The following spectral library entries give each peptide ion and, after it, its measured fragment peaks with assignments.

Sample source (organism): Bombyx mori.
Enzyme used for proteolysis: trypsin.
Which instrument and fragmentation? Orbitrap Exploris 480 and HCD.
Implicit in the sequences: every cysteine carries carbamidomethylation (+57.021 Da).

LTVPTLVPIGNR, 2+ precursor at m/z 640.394
136.077 | 29
141.103 | 13
147.114 | 7
156.102 | 7
158.093 | 14 <y1-NH3>
159.093 | 6
169.135 | 26
171.114 | 7
174.056 | 6
175.120 | 40 <y1>
181.099 | 6
187.145 | 9 <a2>
197.130 | 39 <b2-H2O>
199.109 | 11
201.125 | 100
215.141 | 17 <b2>
229.120 | 18
231.115 | 11
239.152 | 6
294.183 | 11 <internal-PTL-H2O>
296.199 | 10 <b3-H2O>
305.162 | 11
312.193 | 12 <internal-PTL>
322.189 | 51
324.181 | 18
326.062 | 72
326.172 | 11
352.039 | 14
370.051 | 53
383.267 | 6 <a4>
398.046 | 13
411.263 | 9 <b4>
416.197 | 6
432.261 | 10
434.206 | 8
440.227 | 8
442.035 | 6
451.233 | 31
484.295 | 10
505.241 | 6
547.286 | 8
550.301 | 30
556.324 | 55 <y5>
587.295 | 8
599.324 | 12
617.329 | 19
619.285 | 15
630.327 | 6
647.356 | 91
655.397 | 14 <y6>
668.341 | 52
710.352 | 14
718.354 | 20
768.476 | 11 <y7>
787.415 | 43
794.421 | 6
815.409 | 60
824.856 | 12
825.365 | 17
863.438 | 6
869.533 | 9 <y8>
882.400 | 27
966.581 | 52 <y9>
983.451 | 9
Est. probability: 99%